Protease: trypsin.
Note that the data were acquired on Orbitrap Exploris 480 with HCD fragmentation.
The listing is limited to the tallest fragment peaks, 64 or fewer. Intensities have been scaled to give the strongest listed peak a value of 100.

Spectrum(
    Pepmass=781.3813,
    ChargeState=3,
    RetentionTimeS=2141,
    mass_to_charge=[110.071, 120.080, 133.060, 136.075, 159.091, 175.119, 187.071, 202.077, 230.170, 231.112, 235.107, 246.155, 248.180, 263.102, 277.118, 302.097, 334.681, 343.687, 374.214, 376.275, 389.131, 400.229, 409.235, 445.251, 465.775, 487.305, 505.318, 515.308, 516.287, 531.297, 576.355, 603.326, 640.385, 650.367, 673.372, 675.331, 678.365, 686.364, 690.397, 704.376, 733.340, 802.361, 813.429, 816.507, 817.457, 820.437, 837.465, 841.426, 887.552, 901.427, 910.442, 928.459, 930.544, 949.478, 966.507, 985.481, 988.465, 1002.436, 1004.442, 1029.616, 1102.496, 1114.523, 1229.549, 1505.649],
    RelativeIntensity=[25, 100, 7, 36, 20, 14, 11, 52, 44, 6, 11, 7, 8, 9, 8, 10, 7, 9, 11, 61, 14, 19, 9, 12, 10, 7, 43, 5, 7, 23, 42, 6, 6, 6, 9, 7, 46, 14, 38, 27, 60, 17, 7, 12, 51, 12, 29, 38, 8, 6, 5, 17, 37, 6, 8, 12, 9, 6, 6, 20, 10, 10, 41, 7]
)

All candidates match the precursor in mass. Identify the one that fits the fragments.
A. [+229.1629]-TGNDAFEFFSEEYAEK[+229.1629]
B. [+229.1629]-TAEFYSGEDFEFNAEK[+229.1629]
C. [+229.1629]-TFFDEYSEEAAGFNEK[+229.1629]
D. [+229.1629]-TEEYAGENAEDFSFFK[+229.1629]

B
Counting the matched b and y ions gives 3 for A, 14 for B, 2 for C and 1 for D.

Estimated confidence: very strong, 99%
Ion assignments: 120.080 (imm(F)), 376.275 (y1+), 678.365 (b4+), 230.170 (intact tag), 505.318 (y2+), 576.355 (y3+), 1229.549 (b9+), 690.397 (y4+), 841.426 (b5+), 136.075 (imm(Y)), 837.465 (y5+), 531.297 (b3+), 928.459 (b6+), 389.131 (int SGED), 985.481 (b7+), 820.437 (y5-NH3+), 235.107 (int DF-CO), 187.071 (int GE), 1114.523 (b8+), 302.097 (int GED), 673.372 (y4-NH3+), 263.102 (int DF), 277.118 (int EF), 966.507 (y6+), 813.429 (a5+), 487.305 (y2-H2O+), 1505.649 (b11+), 949.478 (y6-NH3+), 650.367 (a4+), 910.442 (b6-H2O+)